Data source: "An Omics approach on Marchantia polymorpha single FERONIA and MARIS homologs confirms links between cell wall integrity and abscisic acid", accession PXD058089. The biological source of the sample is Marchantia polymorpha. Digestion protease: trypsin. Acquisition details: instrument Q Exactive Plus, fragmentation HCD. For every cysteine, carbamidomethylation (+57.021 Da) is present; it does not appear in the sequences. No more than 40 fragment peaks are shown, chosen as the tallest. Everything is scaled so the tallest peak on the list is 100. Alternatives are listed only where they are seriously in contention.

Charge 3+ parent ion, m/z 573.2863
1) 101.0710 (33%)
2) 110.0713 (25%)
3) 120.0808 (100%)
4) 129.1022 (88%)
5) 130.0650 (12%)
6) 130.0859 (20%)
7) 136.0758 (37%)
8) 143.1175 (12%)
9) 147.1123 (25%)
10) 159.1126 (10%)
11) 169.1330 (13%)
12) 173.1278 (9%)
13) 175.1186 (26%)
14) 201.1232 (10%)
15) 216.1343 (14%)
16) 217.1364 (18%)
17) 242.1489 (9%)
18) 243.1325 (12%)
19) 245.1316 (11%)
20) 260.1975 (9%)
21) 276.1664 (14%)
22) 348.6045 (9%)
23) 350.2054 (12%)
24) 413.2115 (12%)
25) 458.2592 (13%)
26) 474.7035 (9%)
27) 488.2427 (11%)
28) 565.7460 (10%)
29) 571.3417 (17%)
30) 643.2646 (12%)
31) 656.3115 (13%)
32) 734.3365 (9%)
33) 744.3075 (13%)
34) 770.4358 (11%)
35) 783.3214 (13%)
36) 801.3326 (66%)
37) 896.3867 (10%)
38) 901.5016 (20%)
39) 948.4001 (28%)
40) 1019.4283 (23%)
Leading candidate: SKELIQAFGTDDHEK (prob. 99%)
Chemical formula: C74H116N20O27; Theoretical neutral mass: 1716.8319 Da; Error: +3.0 ppm; Matched intensity: 69%; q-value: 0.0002; Protein match: U1-type domain-containing protein (AXG93_2035s1540, A0A176VPC7); Protein positions: 70-84; Species: Marchantia polymorpha; Neutral mass: 1716.837 Da
Assigned peaks: 147.1123 y1 | 413.2115 y3 | 643.2646 y5 | 744.3075 y6 | 801.3326 y7 | 948.4001 y8 | 474.7035 y8++ | 1019.4283 y9 | 216.1343 b2 | 458.2592 b4 | 571.3417 b5 | 350.2054 b6++ | 770.4358 b7 | 129.1022 y1-H2O | 130.0859 y1-NH3 | 130.0650 y2-NH3++ | 783.3214 y7-H2O | 242.1489 internal-IQ | 243.1325 internal-EL | 101.0710 immonium Q | 110.0713 immonium H | 120.0808 immonium F